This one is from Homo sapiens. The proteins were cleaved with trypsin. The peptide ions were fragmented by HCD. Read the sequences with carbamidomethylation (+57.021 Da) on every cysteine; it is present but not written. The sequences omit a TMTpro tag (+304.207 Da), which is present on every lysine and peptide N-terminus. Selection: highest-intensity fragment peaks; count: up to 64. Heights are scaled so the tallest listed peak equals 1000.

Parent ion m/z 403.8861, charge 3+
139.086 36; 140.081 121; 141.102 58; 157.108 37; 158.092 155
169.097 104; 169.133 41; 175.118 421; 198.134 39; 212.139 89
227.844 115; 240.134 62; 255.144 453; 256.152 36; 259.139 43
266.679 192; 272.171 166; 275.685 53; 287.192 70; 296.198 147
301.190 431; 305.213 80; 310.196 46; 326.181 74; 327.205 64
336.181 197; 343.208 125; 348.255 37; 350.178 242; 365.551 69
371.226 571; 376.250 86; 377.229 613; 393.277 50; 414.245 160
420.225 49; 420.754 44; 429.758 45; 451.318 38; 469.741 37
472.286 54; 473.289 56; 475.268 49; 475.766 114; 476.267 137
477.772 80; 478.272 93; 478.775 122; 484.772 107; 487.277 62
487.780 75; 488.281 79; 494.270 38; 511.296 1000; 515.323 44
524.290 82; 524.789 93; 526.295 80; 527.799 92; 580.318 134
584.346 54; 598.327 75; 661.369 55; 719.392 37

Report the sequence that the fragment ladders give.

The neutral mass of the precursor (m/z 403.8861, 3+) is 1208.636 Da.

y ladder, starting at 19.018 for water plus a proton, read from the C-terminus:
y1 175.118: +156.100 = R
y2 272.171: +97.053 = P
y3 343.208: +71.037 = A
y4 414.245: +71.037 = A
y5 511.296: +97.051 = P
The whole peptide (MH+) lies 698.35 above the last y ion, matching a gap, left open

Together the steps give <gap 698.35>PAAPR, with each open stretch written as its mass.

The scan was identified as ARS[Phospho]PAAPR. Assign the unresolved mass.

- [TMTpro]-ARS[Phospho]: calculated 698.344, observed 698.35
Whole peptide: calculated 1208.635 Da, measured 1208.636.

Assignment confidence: very high, 99%
Peak assignments:
* 141.102 = internal PA-28
* 157.108 = y1-18
* 158.092 = y1-17
* 169.097 = internal PA
* 175.118 = y1
* 240.134 = internal PAA
* 255.144 = y2-17
* 256.152 = y5^2
* 266.679 = b2^2
* 272.171 = y2
* 301.190 = b3-98^2
* 305.213 = tag ion
* 326.181 = y3-17
* 343.208 = y3
* 348.255 = a1
* 350.178 = b3^2
* 371.226 = precursor-98^3
* 376.250 = b1
* 414.245 = y4
* 420.754 = b6-98^2
* 469.741 = b6^2
* 494.270 = y5-17
* 511.296 = y5
* 515.323 = b2-17
* 580.318 = y6-98